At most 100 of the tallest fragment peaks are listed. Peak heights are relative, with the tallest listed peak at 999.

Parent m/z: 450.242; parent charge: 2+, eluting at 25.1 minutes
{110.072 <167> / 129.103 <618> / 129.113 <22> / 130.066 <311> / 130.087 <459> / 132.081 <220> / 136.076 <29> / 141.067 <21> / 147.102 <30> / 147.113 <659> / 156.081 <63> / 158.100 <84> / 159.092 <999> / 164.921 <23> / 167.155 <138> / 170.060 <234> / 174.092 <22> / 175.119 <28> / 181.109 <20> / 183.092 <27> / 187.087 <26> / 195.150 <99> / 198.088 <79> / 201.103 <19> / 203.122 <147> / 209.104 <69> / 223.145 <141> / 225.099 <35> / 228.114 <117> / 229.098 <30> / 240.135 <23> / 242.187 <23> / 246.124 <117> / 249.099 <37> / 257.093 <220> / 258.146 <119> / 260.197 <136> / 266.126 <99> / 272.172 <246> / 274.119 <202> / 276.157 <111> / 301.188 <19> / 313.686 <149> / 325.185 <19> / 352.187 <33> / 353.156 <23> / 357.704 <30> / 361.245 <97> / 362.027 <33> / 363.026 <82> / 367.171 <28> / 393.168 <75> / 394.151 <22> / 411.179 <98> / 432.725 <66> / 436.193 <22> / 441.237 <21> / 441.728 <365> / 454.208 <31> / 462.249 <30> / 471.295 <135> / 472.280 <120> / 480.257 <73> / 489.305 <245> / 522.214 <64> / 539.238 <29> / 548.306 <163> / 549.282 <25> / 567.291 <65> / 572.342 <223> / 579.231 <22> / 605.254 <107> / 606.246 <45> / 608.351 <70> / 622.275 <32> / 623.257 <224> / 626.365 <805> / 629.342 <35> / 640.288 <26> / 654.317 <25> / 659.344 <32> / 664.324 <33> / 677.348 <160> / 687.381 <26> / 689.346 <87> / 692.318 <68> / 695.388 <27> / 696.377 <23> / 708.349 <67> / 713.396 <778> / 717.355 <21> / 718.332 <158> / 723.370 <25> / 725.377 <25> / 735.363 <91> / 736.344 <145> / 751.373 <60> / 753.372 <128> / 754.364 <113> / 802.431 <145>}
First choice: WSHQTLK
Assignment confidence: near certain, 99%
Other candidates: n/a
Mods: none
Elemental formula: C41H62N12O11
Calculated monoisotopic mass: 898.4661 Da
Matched intensity: 61%
Protein: E3 ubiquitin-protein ligase Itchy homolog (ITCH, Q96J02)
Protein's organism: Homo sapiens
Observed mass: 898.469 Da
Peak annotations:
110.072 imm H
129.103 y1-H2O
130.087 y1-NH3
147.113 y1
159.092 imm W
225.099 int(SH)
242.187 y2-H2O
246.124 a2
260.197 y2
266.126 int(HQ)
274.119 b2
313.686 y5²⁺
353.156 int(SHQ)
361.245 y3
367.171 int(HQT)
393.168 b3-H2O
411.179 b3
441.237 precursor-H2O²⁺
441.728 precursor-NH3²⁺
454.208 int(SHQT)
471.295 y4-H2O
472.280 y4-NH3
480.257 int(HQTL)
489.305 y4
522.214 b4-NH3
539.238 b4
608.351 y5-H2O
622.275 b5-H2O
623.257 b5-NH3
626.365 y5
640.288 b5
695.388 y6-H2O
713.396 y6
725.377 a6
735.363 b6-H2O
736.344 b6-NH3
753.372 b6

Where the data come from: Derived from Homo sapiens. Fragmentation = HCD.